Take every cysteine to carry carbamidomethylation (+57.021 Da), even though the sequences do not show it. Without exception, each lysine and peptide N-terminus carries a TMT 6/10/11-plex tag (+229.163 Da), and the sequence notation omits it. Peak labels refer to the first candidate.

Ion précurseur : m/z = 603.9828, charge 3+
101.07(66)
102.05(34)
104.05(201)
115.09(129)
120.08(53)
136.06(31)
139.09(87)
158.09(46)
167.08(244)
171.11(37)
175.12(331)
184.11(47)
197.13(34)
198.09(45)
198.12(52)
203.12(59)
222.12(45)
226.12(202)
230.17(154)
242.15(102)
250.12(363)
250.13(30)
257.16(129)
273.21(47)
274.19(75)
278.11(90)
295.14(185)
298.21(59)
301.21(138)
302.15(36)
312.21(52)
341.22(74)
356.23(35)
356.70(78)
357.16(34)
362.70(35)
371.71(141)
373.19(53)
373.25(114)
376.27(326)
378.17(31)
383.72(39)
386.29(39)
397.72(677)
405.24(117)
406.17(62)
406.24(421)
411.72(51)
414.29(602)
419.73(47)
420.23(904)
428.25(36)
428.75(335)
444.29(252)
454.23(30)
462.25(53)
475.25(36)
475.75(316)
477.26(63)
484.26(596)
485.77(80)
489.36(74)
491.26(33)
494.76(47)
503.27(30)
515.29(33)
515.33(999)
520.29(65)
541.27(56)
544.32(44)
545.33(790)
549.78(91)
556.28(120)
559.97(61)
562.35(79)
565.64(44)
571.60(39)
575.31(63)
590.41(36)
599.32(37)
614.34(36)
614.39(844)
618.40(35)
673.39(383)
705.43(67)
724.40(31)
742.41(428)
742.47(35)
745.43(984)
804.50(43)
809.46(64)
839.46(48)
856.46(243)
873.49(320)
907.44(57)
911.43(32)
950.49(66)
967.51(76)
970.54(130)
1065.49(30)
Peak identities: 175.12 = y1 +R; 274.19 = y2 +V; 373.25 = y3 +V; 444.29 = y4 +A; 515.33 = y5 +A; 614.39 = y6 +V; 745.43 = y7 +M; 873.49 = y8 +Q; 970.54 = y9 +P; 485.77 = y9^2; 301.21 = b1 +A; 414.29 = b2 +L; 545.33 = b3 +M; 673.39 = b4 +Q; 1065.49 = b7 +S[Phospho]PQ; 158.09 = y1-NH3; 257.16 = y2-NH3; 356.23 = y3-NH3; 856.46 = y8-NH3; 477.26 = y9-NH3^2; 520.29 = y10-H3PO4^2; 742.41 = b5-H3PO4; 839.46 = b6-H3PO4; 967.51 = b7-H3PO4; 273.21 = a1; 386.29 = a2; 171.11 = internal VA; 198.12 = internal PQ-CO; 226.12 = internal PQ; 242.15 = internal VAA; 302.15 = internal MVA; 341.22 = internal VAAV; 357.16 = internal PQM; 373.19 = internal LMQ; 101.07 = immonium Q; 104.05 = immonium M; 230.17 = tag ion
Top hit: ALMQS[Phospho]PQMVAAVVR
Estimated probability: 0.99
Other contenders: none close
Modifications: phosphorylation on S5 | Cleavages seen: 13 of 13 | Measured neutral mass: 1808.927 Da

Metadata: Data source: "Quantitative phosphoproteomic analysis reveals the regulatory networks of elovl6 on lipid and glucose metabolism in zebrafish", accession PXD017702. The material is from Danio rerio. Experimental condition: material: liver; extract: IMAC phosphopeptide enrichment; tmt mix: wild type and elovl6 knockout livers. Protein cleavage by trypsin. Precursors were fragmented using HCD; instrument: Q Exactive Plus.